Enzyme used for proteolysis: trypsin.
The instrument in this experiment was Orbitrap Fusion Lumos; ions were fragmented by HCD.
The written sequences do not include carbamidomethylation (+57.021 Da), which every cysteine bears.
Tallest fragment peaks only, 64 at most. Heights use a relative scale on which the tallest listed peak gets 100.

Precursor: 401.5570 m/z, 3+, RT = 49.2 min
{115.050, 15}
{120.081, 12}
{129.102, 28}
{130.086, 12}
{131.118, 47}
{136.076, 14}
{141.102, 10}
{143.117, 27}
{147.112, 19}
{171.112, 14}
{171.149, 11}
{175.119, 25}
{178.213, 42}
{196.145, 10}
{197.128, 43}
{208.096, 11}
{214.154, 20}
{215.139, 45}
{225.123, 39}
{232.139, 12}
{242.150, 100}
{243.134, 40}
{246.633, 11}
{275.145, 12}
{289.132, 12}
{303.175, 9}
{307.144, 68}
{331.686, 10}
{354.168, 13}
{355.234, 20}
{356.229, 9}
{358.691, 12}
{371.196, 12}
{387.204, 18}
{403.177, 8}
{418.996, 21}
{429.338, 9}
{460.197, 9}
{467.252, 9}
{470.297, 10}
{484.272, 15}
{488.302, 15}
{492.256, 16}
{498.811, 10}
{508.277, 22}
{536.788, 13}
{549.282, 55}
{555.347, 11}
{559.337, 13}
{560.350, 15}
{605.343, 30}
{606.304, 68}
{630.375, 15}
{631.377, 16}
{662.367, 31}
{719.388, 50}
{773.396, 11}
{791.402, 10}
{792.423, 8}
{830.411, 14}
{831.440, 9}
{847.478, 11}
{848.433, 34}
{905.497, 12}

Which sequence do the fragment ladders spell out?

The precursor m/z of 401.5570 at charge 3+ translates to a neutral mass of 1201.649 Da.

y ions, from the C-terminus, starting at water plus a proton (19.018):
y1 147.112: +128.094 = K
y2 307.144: +160.032 = C(+57.02)
y(n) 549.282: +242.138 = tentatively E + L/I, or K + N, order unknown
y(n) 606.304: +57.022 = G
y(n) 719.388: +113.084 = L/I
y(n) 848.433: +129.045 = E
Taking the last y ion from MH+ leaves 354.22 = a gap of unknown composition

From the N-terminus, the b series, with one proton (1.007) as its origin:
b2 242.150: +241.143 = tentatively L/I + Q, order unknown
b3 355.234: +113.084 = L/I

Together the steps give <241.143>LELG<242.138>CK, with each open stretch written as its mass. Mass does not tell L from I, so L stands for either.

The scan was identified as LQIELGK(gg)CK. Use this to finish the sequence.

241.143 = LQ (calculated 241.143)
242.138 = K(gg) (calculated 242.138)
The whole peptide comes to 1201.649 Da, against 1201.649 measured.

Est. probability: 0.99
Interpreted peaks:
y1: 147.112
y2: 307.144
y3: 549.282
y3^2: 275.145
y4: 606.304
y5: 719.388
y6: 848.433
b2: 242.150
b3: 355.234
y1-H2O: 129.102
y1-NH3: 130.086
y2-H2O: 289.132
b2-NH3: 225.123
b4-NH3: 467.252
a2: 214.154
internal QIE: 371.196
internal GK(gg)C: 460.197